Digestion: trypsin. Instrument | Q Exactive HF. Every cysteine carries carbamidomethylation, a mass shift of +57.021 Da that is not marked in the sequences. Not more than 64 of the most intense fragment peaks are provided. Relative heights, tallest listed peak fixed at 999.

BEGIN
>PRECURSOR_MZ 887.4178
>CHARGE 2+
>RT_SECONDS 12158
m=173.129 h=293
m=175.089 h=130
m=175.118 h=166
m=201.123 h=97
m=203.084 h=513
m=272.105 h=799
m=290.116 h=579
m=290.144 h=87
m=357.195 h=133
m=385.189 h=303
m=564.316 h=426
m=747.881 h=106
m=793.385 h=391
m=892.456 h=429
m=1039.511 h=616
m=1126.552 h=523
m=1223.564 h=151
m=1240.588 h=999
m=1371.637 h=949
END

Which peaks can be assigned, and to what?
175.118 = y1 +R | 564.316 = y4 +IFE | 793.385 = y6 +ND | 892.456 = y7 +V | 1039.511 = y8 +F | 1126.552 = y9 +S | 1240.588 = y10 +N | 1371.637 = y11 +M | 203.084 = b2 +AM | 290.116 = b3 +S | 1223.564 = y10-NH3 | 272.105 = b3-H2O | 385.189 = b4-H2O | 175.089 = a2 | 173.129 = int SI-CO | 201.123 = int SI

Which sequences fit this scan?
AMSIMNSFVNDIFER, probability 99%